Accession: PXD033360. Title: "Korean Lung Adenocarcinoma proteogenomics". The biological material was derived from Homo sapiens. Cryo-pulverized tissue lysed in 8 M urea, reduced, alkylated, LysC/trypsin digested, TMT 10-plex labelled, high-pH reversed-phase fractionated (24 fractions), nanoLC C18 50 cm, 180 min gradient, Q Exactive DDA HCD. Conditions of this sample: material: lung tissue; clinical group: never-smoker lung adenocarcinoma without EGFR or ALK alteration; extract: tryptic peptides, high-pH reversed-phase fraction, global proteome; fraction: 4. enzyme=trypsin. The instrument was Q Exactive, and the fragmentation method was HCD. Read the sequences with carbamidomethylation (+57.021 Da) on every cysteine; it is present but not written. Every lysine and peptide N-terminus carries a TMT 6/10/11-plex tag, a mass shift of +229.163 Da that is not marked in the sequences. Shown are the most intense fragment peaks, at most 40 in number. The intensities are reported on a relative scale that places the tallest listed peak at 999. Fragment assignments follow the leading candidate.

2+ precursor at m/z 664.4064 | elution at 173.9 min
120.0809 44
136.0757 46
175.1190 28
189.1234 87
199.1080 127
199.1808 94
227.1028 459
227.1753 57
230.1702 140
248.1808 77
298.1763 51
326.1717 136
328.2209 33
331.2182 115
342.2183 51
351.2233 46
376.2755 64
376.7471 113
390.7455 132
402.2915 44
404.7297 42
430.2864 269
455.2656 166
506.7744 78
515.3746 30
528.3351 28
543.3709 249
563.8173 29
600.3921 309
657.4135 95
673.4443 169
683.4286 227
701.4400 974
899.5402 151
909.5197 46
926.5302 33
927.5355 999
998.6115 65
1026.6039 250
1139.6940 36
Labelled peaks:
y2 189.1234
internal-TP 199.1080
internal-LL-28 199.1808
internal-PE 227.1028
internal-LL 227.1753
tag ion 230.1702
internal-PEV 326.1717
b1 331.2182
a2 402.2915
b2 430.2864
a3 515.3746
b3 543.3709
b4 600.3921
a5 673.4443
b5-18 683.4286
b5 701.4400
a7 899.5402
b7-18 909.5197
b7 927.5355
a8 998.6115
b8 1026.6039
b9 1139.6940
ID: TVLGTPEVLLG
ID confidence: 0.99
Modified residues: only the fixed ones | Molecular formula: C58[13C]4H107N12[15N]O18 | Theoretical neutral mass: 1326.7962 Da | Error: +1.6 ppm | Bonds covered: 8 of 10 | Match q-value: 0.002 | Protein match: Trifunctional enzyme subunit alpha, mitochondrial (HADHA, P40939) | Position in protein: 167-177 | Specificity: one end was not made by the enzyme